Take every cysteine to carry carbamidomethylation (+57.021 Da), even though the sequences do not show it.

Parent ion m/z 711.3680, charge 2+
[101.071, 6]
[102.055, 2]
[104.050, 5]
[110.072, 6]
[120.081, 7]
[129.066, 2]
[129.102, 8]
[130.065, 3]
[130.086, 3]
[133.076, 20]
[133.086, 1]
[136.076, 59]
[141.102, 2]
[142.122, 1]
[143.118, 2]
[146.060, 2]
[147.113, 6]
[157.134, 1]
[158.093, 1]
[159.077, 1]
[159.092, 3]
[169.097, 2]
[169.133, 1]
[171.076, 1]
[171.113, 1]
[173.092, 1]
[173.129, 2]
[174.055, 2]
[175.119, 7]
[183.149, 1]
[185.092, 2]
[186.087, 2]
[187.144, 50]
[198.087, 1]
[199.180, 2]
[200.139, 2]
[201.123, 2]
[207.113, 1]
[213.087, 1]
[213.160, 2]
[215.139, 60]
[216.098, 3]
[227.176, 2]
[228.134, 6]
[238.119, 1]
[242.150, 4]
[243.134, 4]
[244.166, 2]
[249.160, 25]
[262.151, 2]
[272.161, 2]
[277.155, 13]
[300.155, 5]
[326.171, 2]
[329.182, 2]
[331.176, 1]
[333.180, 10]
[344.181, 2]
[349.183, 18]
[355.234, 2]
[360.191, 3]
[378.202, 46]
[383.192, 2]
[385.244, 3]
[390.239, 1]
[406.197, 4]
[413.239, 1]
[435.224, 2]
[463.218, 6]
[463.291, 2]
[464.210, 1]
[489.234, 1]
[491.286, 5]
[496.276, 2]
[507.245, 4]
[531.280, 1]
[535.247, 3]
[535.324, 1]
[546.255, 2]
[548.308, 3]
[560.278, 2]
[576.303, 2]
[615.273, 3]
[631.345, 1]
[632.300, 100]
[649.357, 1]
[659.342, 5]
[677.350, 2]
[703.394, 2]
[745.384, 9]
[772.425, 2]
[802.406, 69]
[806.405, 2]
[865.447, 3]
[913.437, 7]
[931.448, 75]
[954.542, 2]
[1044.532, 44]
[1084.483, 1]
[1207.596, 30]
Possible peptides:
* TLYIEGLPADSSR | secure
PTMs: none
Elemental formula: C62H100N16O22
Precursor mass error: +1.2 ppm
Share of listed intensity explained: 80%
Measured neutral mass: 1420.721 Da
What each peak is:
ion	m/z
y6+	632.300
y9+	931.448
y8+	802.406
b2+	215.139
imm(Y)	136.076
a2+	187.144
b3+	378.202
y10+	1044.532
y11+	1207.596
internal LY-CO	249.160
y3+	349.183
internal LY	277.155
y7+	745.384
y1+	175.119
y9-H2O+	913.437
internal YIEG	463.218
b6-H2O+	659.342
internal IEG	300.155
b4+	491.286
internal IE	243.134
internal YIE	406.197
y6-NH3+	615.273
b3-H2O+	360.191
y5+	535.247
b6+	677.350
internal PA	169.097
y2+	262.151
internal GL-CO	143.118
a4+	463.291
imm(E)	102.055
internal PA-CO	141.102
b7-H2O+	772.425
internal IEGL	413.239
y3-H2O+	331.176
a6+	649.357
internal GL	171.113
internal LYI	390.239
y1-NH3+	158.093
y4+	464.210

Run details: The sample was sourced from Nicotiana benthamiana. Recorded for this sample: material: leaf; extract: streptavidin-enriched biotinylated proteins; treatment: biotin labelling; method: Q Exactive HF, top7; pooled peak list. Digestion enzyme: trypsin. The peak lists were processed by MaxQuant, which moves fragments of known charge to their 1+ m/z.